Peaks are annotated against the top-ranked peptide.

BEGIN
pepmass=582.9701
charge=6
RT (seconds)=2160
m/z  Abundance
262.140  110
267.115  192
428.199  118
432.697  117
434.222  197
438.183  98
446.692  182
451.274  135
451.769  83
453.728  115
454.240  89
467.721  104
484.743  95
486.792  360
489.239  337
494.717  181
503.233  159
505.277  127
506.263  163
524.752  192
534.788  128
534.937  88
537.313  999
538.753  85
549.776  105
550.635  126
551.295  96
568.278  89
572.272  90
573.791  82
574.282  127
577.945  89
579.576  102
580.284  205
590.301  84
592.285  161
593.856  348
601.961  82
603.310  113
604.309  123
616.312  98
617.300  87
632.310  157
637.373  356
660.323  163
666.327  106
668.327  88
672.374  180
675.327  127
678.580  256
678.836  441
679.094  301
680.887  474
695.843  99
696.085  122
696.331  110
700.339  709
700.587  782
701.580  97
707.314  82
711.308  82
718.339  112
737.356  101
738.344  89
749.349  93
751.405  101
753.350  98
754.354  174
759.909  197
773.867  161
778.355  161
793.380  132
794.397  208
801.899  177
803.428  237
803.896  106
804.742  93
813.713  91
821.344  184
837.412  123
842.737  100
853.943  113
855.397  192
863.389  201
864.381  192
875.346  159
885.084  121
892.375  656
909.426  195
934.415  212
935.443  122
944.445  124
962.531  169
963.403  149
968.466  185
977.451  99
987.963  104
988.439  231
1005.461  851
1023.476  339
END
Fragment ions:
ion	m/z
y9(2+)	537.313
y12(2+)	680.887
b12-17(2+)	678.836
y8(2+)	486.792
y11(2+)	637.373
y10(2+)	593.856
y15(2+)	803.428
y14(2+)	759.909
y12-17(2+)	672.374
b14(2+)	801.899
b9(2+)	506.263
y7(2+)	451.274
b14-17(2+)	793.380
b17(2+)	944.445
b17-18(2+)	935.443
b10(2+)	549.776
b18(2+)	987.963
b7-17	751.405
b14(3+)	534.937
Best candidate: KRPLESGNESFKDNPSTSGTSSLTATKPFRPR (strong)
Chemical formula: C149H242N46O51
Monoisotopic mass: 3491.7757 Da
Precursor mass error: +0.4 ppm
Matched intensity: 26%
Protein match: Transcription initiation factor TFIID subunit 4B (Taf4b, G5E8Z2)
Location: 788-819
Measured neutral mass: 3491.777 Da

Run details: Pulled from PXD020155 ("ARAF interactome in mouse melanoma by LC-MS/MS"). The sample comes from Mus musculus. The sample: strain: NRAS-mutated mouse melanoma cells; material: cultured melanoma cells; medium: HAM F-12 with 10% fetal bovine serum; extract: anti-ARAF immunoprecipitation, on-bead tryptic digest. The protein sample was treated with trypsin for digestion. Fragmentation by HCD; spectra measured on Q Exactive HF-X.